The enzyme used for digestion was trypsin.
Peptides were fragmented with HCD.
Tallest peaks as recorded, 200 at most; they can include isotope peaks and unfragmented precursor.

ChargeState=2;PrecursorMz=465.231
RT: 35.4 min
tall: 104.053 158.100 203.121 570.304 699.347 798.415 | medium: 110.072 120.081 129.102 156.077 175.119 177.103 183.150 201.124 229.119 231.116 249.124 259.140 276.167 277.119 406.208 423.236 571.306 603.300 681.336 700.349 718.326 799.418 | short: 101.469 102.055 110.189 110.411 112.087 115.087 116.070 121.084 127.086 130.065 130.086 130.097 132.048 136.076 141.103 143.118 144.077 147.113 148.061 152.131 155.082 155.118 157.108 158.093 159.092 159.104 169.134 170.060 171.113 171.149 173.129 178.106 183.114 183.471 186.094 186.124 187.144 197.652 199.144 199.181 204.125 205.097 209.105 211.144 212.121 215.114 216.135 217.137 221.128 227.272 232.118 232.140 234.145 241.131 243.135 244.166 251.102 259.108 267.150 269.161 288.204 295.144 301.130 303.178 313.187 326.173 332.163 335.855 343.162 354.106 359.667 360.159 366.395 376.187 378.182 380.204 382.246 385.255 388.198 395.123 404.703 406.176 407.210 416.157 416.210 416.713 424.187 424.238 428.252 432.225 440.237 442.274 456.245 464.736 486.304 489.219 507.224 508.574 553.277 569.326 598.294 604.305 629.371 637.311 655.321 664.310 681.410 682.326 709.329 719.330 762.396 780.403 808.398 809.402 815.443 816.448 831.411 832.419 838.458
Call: MVEFFTR
Assignment confidence: 99%
Mods: none | Molecular formula: C43H64N10O11S | Calculated mass: 928.4477 Da | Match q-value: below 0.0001 | Neutral mass: 928.447 Da | Order not shown by the fragments: none
Peak assignments:
m/z 203.121: a2
m/z 699.347: y5
m/z 104.053: imm(M)
m/z 570.304: y4
m/z 798.415: y6
m/z 120.081: imm(F)
m/z 231.116: b2
m/z 175.119: y1
m/z 700.349: y5+i
m/z 423.236: y3
m/z 681.336: y5-18
m/z 259.140: y2-17
m/z 201.124: internal-VE-28
m/z 406.208: y3-17
m/z 276.167: y2
m/z 229.119: internal-VE
m/z 249.124: internal-FT
m/z 799.418: y6+i
m/z 571.306: y4+i
m/z 277.119: internal-EF
m/z 158.093: y1-17
m/z 102.055: imm(E)
m/z 360.159: b3
m/z 204.125: a2+i
m/z 682.326: y5-17
m/z 553.277: y4-17
m/z 267.150: internal-FF-28
m/z 376.187: internal-VEF
m/z 221.128: internal-FT-28
m/z 507.224: b4
m/z 259.108: internal-EF-18
m/z 112.087: imm(R-17)
m/z 406.176: internal-EFF-18
m/z 295.144: internal-FF
m/z 424.187: internal-EFF
m/z 424.238: y3+i
m/z 121.084: imm(F)+i
m/z 407.210: y3-17+i
m/z 157.108: y1-18
m/z 332.163: a3
m/z 780.403: y6-18
m/z 489.219: b4-18
m/z 232.118: b2+i